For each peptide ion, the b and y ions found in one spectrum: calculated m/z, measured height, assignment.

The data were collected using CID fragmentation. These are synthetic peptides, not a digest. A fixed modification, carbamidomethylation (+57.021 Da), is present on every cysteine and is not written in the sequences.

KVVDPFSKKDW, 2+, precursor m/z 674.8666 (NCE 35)
205.097 10 y1
228.171 30 b2
270.163 10 b5++
320.124 70 y2
327.239 50 b3
332.177 20 y5++
343.697 10 b6++
387.213 20 b7++
405.711 80 y6++
442.266 699 b4
448.219 90 y3
454.237 110 y7++
511.751 30 y8++
515.308 150 b9++
539.319 50 b5
561.285 110 y9++
572.822 519 b10++
576.314 70 y4
610.819 130 y10++
663.346 60 y5
686.387 40 b6
773.419 40 b7
810.414 10 y6
901.514 140 b8
907.467 999 y7
1022.494 100 y8
1029.609 90 b9
1121.563 110 y9
1144.636 30 b10
1220.631 40 y10

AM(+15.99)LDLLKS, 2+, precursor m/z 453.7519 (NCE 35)
219.080 370 b2
234.145 370 y2
332.164 130 b3
344.716 10 y6++
347.229 110 y3
401.231 260 b7++
418.233 190 y7++
447.191 80 b4
460.313 70 y4
560.275 160 b5
575.340 330 y5
673.359 999 b6
688.424 999 y6
801.454 100 b7
835.459 20 y7

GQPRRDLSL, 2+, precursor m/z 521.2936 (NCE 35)
186.087 54 b2
219.134 54 y2
298.175 81 b5++
355.688 999 b6++
412.230 135 b7++
428.754 162 y7++
439.241 27 b4
447.245 81 y4
455.746 189 b8++
603.346 54 y5

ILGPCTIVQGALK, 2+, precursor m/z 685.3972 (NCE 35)
227.175 30 b2
260.197 30 y2
284.197 10 b3
388.255 80 y4
495.276 20 y9++
516.314 90 y5
541.280 20 b5
543.802 430 y10++
572.313 999 y11++
615.382 200 y6
628.855 230 y12++
642.328 20 b6
728.466 80 y7
755.412 30 b7
829.514 110 y8
854.480 20 b8
982.539 30 b9
989.545 30 y9
1086.598 60 y10
1110.598 30 b11
1143.619 300 y11
1223.682 30 b12

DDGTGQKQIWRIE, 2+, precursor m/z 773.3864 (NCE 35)
288.083 10 b3
389.130 30 b4
415.686 20 b8++
417.246 120 y3
446.152 10 b5
472.228 20 b9++
486.785 20 y7++
550.814 30 y8++
565.267 30 b10++
574.210 50 b6
579.325 70 y9++
603.325 250 y4
629.849 60 y10++
643.318 220 b11++
658.359 999 y11++
699.860 250 b12++
702.305 130 b7
715.873 330 y12++
716.409 430 y5
830.364 60 b8
844.468 210 y6
943.448 100 b9
972.562 160 y7
1100.621 50 y8
1129.527 50 b10
1157.643 60 y9
1285.628 20 b11

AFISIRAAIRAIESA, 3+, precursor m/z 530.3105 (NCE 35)
177.087 50 y2
219.113 130 b2
306.130 50 y3
332.197 50 b3
344.711 20 b6++
380.229 10 b7++
415.740 50 y8++
419.214 20 y4
451.259 50 y9++
472.290 180 b9++
490.251 30 y5
550.340 40 b10++
585.859 80 b11++
629.367 430 y12++
642.401 300 b12++
646.352 20 y6
685.909 999 y13++
688.414 20 b6
706.922 789 b13++
750.438 430 b14++
759.436 60 y7
901.510 10 y9

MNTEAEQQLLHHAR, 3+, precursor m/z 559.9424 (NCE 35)
246.091 100 b2
347.138 30 b3
383.215 20 y3
437.754 10 y7++
476.181 20 b4
501.783 40 y8++
520.274 40 y4
566.305 40 y9++
601.823 400 y10++
633.358 20 y5
666.344 310 y11++
716.836 999 b12++
773.890 490 y13++

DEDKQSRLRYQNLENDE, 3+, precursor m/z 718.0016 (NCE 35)
245.077 34 b2
263.087 51 y2
360.104 34 b3
377.130 51 y3
506.173 17 y4
564.791 51 b9++
616.257 17 b5
619.257 68 y5
646.323 34 b10++
703.289 68 b6
710.352 17 b11++
767.374 136 b12++
768.874 34 y12++
823.916 559 b13++
832.903 68 y13++
888.437 999 b14++
896.950 68 y14++
945.459 762 b15++
954.464 169 y15++
1002.972 745 b16++